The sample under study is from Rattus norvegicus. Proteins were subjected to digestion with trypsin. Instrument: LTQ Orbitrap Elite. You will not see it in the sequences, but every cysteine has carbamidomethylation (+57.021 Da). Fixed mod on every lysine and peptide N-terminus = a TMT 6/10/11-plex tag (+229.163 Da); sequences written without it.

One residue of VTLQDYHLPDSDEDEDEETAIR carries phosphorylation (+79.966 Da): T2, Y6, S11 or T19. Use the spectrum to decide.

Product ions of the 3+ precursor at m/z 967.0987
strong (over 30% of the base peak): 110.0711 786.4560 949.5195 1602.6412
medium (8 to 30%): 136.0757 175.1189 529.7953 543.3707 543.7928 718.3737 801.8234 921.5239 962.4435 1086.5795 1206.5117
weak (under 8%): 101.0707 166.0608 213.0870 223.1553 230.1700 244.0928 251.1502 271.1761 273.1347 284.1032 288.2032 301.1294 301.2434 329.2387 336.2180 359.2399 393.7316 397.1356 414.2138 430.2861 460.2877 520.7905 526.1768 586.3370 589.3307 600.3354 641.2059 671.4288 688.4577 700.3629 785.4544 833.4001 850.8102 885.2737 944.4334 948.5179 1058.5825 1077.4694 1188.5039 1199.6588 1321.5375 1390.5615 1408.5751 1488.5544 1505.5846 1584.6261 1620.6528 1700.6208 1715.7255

Checked against b_7++ at 543.7928, b_6 at 949.5195 and b_7 at 1086.5795: S11 fits, no fit for Y6. Fits S11, not T19: y_6 at 718.3737, y_8 at 962.4435 and y_10 at 1206.5117. Judged by b_7++ at 543.7928, b_5 at 786.4560 and b_6 at 949.5195, the fit is to S11 and not to T2. The position is S11, as in VTLQDYHLPDS(ph)DEDEDEETAIR.

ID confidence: 0.99
Identified fragments:
y_1 175.1189
y_2 288.2032
y_3 359.2399
y_4 460.2877
y_5 589.3307
y_6 718.3737
y_7 833.4001
y_8 962.4435
y_9 1077.4694
y_10 1206.5117
y_11 1321.5375
y_14 1700.6208
y_14++ 850.8102
b_1 329.2387
b_2 430.2861
b_3 543.3707
b_4 671.4288
b_5 786.4560
b_6 949.5195
b_7 1086.5795
b_7++ 543.7928
b_8 1199.6588
b_8++ 600.3354
y_2-NH3 271.1761
y_6-H2O 700.3629
y_8-H2O 944.4334
y_10-H2O 1188.5039
y_12-H3PO4 1390.5615
y_13-H3PO4 1505.5846
y_14-H3PO4 1602.6412
y_14-H3PO4++ 801.8234
y_15-H3PO4 1715.7255
a_1 301.2434
a_6 921.5239
a_7 1058.5825
int(PD) 213.0870
int(HL-CO) 223.1553
int(QD) 244.0928
int(HL) 251.1502
int(YH-CO) 273.1347
int(YH) 301.1294
int(YHL) 414.2138
imm Q 101.0707
imm H 110.0711
imm Y 136.0757
cleaved tag 230.1700